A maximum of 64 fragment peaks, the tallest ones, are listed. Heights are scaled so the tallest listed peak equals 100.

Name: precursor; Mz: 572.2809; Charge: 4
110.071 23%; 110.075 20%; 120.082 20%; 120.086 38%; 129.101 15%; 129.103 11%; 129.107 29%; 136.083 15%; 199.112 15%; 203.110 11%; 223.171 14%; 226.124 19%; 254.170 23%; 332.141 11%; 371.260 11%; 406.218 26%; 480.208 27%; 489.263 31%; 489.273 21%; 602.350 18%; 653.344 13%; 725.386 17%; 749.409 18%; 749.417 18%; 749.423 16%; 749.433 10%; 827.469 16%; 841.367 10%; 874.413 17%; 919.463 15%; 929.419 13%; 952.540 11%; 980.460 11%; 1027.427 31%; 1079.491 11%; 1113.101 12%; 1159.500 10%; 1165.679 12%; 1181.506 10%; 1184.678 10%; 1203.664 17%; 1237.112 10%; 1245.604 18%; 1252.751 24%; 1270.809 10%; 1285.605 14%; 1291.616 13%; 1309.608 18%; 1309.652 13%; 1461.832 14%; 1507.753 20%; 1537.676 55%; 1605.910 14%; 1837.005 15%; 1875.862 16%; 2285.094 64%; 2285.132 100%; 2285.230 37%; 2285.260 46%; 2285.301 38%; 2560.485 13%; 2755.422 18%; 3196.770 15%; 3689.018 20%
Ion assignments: 1537.676 b13, 489.263 y5, 1027.427 b9-NH3, 480.208 b12^3, 110.071 immonium H, 489.273 y9^2, 120.082 immonium F, 749.417 y7, 1309.608 b11, 602.350 y6, 980.460 b9-CH4SO, 1181.506 b10
Suggested sequence: M(ox)DGHLNRGFHQEVFLGKDLG (high)
PTMs: oxidation on M1
Calculated mass: 2285.1011 Da
Cleavages seen: 6 of 19
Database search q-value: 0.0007
Source protein: 45 kDa calcium-binding protein (SDF4, Q9BRK5)
Organism: Homo sapiens
Measured neutral mass: 2285.094 Da
Order taken from the database: M1-H10, G16-G20

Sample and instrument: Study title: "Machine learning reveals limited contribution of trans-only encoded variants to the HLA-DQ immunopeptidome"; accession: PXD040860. The material is from Homo sapiens. Sample conditions: run type: fraction series; strain: IHW09084; material: HLA-homozygous B lymphoblastoid cells; medium: RPMI with 15% fetal bovine serum and sodium pyruvate; extract: HLA-DQ-bound peptides (SPVL3 antibody affinity eluate); fraction: RP-HPLC fraction 21. Digestion protocol: none (no protease). The data come from TripleTOF 5600.